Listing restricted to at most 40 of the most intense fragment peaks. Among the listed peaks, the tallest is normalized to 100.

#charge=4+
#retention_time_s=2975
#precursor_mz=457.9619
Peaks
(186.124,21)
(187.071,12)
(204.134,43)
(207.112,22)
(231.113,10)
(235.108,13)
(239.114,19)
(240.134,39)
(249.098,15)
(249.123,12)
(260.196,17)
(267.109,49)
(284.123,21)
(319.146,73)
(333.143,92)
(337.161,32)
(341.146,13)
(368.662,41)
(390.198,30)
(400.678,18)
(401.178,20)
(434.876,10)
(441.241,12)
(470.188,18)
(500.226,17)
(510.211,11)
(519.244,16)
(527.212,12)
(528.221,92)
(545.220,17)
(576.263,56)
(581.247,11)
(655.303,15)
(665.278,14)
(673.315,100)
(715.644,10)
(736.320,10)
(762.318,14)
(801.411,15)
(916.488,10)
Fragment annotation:
| m/z | ion |
|---|---|
| 186.124 | y2-H2O |
| 187.071 | GE internal |
| 204.134 | y2 |
| 207.112 | AY-CO internal |
| 235.108 | AY internal |
| 239.114 | a2 |
| 249.098 | b2-H2O |
| 267.109 | b2 |
| 284.123 | PGE internal |
| 333.143 | b6++ |
| 337.161 | y7++ |
| 341.146 | PGEG internal |
| 368.662 | b7++ |
| 390.198 | y4 |
| 470.188 | PGEGE internal |
| 500.226 | a5 |
| 510.211 | b5-H2O |
| 519.244 | y5 |
| 527.212 | PGEGEG internal |
| 528.221 | b5 |
| 576.263 | y6 |
| 655.303 | y7-H2O |
| 665.278 | b6 |
| 673.315 | y7 |
| 736.320 | b7 |
| 801.411 | y8 |
Proposed peptides:
* HEFGGHAYEKPGEGEGK - 99%
PTMs: none; Precursor mass error: +0.5 ppm; Intensity explained: 75%; Backbone bonds with an ion: 10 of 16; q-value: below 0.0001; Order not shown by the fragments: H1-E2, F3-G5, Y8-E9, G14-E15, G16-K17

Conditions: The sample was sourced from Chlorobaculum tepidum TLS. The sample: material: whole cell lysate; time: 20 hours post incubation. The proteins were cleaved with trypsin. Peptide fragmentation: HCD.